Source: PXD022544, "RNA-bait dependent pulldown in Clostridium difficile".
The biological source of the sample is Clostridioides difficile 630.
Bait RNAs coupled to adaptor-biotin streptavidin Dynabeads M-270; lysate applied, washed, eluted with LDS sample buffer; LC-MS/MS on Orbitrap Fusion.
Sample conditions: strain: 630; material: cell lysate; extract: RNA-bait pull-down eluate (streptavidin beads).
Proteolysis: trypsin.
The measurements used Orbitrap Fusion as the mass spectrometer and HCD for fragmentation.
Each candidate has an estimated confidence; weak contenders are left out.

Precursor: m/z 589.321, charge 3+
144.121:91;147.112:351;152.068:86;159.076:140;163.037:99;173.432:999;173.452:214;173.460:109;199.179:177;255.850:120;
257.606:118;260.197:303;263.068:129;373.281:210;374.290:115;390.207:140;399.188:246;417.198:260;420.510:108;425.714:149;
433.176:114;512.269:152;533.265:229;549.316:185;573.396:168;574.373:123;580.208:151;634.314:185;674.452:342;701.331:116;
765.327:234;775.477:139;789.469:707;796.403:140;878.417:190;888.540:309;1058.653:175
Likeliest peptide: ADM[Oxidation]VM[Oxidation]KGLVDTSIILK [high, 99%]
Modified residues: oxidation on M3 and oxidation on M5 | Formula: C76H136N18O25S2 | Calculated monoisotopic mass: 1764.9365 Da | Intensity explained: 50% | Backbone bonds with an ion: 11 of 15 | From protein: Phosphate butyryltransferase (ptb, Q18CK4) | Taxon: Clostridioides difficile | Precursor neutral mass: 1764.941 Da
Explained peaks:
147.11,y1
159.08,a2
260.20,y2
263.07,internal DM[Oxidation]
373.28,y3
417.20,internal DTSI
433.18,b4
573.40,y5
580.21,b5
674.45,y6
701.33,b7-CH4SO
765.33,b7
789.47,y7
878.42,b8
888.54,y8
1058.65,y10